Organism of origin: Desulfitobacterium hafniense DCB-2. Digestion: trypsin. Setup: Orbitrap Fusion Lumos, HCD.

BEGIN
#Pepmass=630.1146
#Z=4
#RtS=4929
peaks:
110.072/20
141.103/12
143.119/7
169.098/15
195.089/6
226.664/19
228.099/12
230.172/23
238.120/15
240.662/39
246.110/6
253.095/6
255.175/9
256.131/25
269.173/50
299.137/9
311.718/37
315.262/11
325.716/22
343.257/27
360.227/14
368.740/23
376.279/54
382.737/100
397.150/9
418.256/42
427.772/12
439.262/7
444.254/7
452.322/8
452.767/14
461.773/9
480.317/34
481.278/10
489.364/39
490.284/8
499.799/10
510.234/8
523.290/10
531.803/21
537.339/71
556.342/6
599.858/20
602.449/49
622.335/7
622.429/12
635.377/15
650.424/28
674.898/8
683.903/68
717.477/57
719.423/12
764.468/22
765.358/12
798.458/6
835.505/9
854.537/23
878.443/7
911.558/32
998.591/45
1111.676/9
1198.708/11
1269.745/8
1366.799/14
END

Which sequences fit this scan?
[TMT6plex]-LHGLNASGTAPASLSGHDLIK[TMT6plex]
Probability: 99%

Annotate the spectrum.
110.072 is Imm-H; 141.103 is AP-CO internal; 169.098 is AP internal; 195.089 is HG internal; 228.099 is SGT-H2O internal; 230.172 is cleaved tag; 238.120 is PAS-H2O internal; 240.662 is b2++; 246.110 is SGT internal; 253.095 is HD internal; 256.131 is PAS internal; 269.173 is b3++; 315.262 is a1; 325.716 is b4++; 343.257 is b1; 376.279 is y1; 382.737 is b5++; 397.150 is SGHD internal; 418.256 is b6++; 427.772 is y5++; 452.322 is a2; 452.767 is b7-H2O++; 461.773 is b7++; 480.317 is b2; 481.278 is b8-H2O++; 489.364 is y2; 490.284 is b8++; 499.799 is y7++; 531.803 is b9-H2O++; 537.339 is b3; 556.342 is y8++; 599.858 is y9++; 602.449 is y3; 622.429 is a4; 635.377 is y10++; 650.424 is b4; 674.898 is y11-H2O++; 683.903 is y11++; 717.477 is y4; 719.423 is y12++; 764.468 is b5; 798.458 is y14++; 835.505 is b6; 854.537 is y5; 911.558 is y6; 998.591 is y7; 1111.676 is y8; 1198.708 is y9; 1269.745 is y10; 1366.799 is y11

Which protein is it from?
Gamma-glutamyltransferase (Dhaf_3867, B8FS95), residues 80 to 100.

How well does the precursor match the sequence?
Using the theoretical m/z of 630.1102, one obtains an error of +7.0 ppm.

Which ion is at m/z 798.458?
The ion y14++ gives the peak at m/z 798.458; it corresponds to the last 14 residues (GTAPASLSGHDLIK), charge 2+.